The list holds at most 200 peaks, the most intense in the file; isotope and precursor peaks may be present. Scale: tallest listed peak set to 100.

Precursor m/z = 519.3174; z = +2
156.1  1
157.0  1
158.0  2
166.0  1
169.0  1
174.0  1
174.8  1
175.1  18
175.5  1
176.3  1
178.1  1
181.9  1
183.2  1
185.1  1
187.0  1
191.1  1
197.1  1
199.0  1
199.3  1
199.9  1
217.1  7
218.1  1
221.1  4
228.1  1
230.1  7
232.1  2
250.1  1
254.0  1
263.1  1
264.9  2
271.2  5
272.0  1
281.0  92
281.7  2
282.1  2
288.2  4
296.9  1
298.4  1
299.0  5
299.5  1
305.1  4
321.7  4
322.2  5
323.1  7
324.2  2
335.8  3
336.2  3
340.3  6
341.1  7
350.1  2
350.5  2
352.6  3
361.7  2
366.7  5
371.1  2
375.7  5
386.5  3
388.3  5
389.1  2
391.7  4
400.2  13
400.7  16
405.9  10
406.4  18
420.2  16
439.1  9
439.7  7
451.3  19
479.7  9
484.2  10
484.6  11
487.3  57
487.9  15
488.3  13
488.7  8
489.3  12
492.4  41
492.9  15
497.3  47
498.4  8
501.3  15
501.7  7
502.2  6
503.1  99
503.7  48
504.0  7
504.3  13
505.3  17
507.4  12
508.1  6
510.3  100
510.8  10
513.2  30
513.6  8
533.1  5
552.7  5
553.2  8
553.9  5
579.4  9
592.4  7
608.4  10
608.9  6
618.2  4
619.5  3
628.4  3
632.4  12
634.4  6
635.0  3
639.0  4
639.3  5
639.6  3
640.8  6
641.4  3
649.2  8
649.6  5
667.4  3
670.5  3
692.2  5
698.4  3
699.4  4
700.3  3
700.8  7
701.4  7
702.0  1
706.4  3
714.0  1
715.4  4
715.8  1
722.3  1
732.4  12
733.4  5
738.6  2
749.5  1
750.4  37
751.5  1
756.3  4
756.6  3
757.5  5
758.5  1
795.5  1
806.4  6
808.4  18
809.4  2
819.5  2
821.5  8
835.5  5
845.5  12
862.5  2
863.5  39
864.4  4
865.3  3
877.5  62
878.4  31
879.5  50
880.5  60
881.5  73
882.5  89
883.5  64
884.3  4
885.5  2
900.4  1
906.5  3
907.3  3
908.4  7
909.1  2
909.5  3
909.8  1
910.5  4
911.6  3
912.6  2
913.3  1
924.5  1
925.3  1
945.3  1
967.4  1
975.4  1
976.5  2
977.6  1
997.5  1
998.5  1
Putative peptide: [+304.2071]-TVSGTIR, probability 98%
PTMs: a TMTpro tag on the N-terminus
Formula: C38[13C]7H81N11[15N]2O14
Calculated monoisotopic mass: 1036.6201 Da
Matched intensity: 20%
Bonds covered: 6 of 6
Protein: Putative glycosyltransferase (KY5_7986, A0A291QNB5)
Precursor neutral mass: 1036.620 Da
Fragment ions: 158.0 y1-NH3, 175.1 y1, 271.2 y2-NH3, 288.2 y2, 406.4 b1, 487.3 b2-H2O, 505.3 b2, 510.3 parent-H2O 2+, 592.4 b3, 632.4 y6, 649.2 b4, 732.4 b5-H2O, 733.4 b5-H2O isotope, 750.4 b5, 751.5 b5 isotope, 845.5 b6-H2O, 863.5 b6, 864.4 b6 isotope

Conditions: This sample is of Streptomyces formicae origin. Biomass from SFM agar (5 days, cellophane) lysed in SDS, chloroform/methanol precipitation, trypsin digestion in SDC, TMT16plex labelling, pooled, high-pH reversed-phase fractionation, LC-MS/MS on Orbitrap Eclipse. Conditions of this sample: material: whole-cell biomass; medium: SFM agar; time: 5 days growth. Proteolysis: trypsin. These are CID spectra acquired on Orbitrap Eclipse. The fragment scans are low resolution (about ±0.5 m/z).